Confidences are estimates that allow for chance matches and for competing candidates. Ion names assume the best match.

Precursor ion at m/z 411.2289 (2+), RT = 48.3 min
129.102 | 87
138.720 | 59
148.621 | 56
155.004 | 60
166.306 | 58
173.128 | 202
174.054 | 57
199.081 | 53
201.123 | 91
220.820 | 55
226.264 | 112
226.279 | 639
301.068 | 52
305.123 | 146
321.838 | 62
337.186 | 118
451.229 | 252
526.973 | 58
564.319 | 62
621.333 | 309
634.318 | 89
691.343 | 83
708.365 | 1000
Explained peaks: y(1)-H2O at 129.102 | a(2) at 173.128 | b(2) at 201.123 | internal-NW(+3.99) at 305.123 | y(2) at 337.186 | y(3) at 451.229 | y(5) at 621.333 | y(6)-NH3 at 691.343 | y(6) at 708.365
Best hit: ISGINW(+3.99)K
Probability: 0.90
Molecular formula: C37H60N10O11 | Calculated monoisotopic mass: 820.4443 Da | Intensity explained: 61% | Bonds covered: 4 of 6 | Neutral mass: 820.443 Da | Stretches of unproven order: G3-I4, W6-K7

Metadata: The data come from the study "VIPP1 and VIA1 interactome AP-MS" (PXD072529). Species in the dataset: Synechocystis sp. PCC 6803 and Chlamydomonas reinhardtii. Recorded for this sample: extract: co-immunoprecipitation eluate, in-gel trypsin digest. Protease used: trypsin. Frag. method: HCD.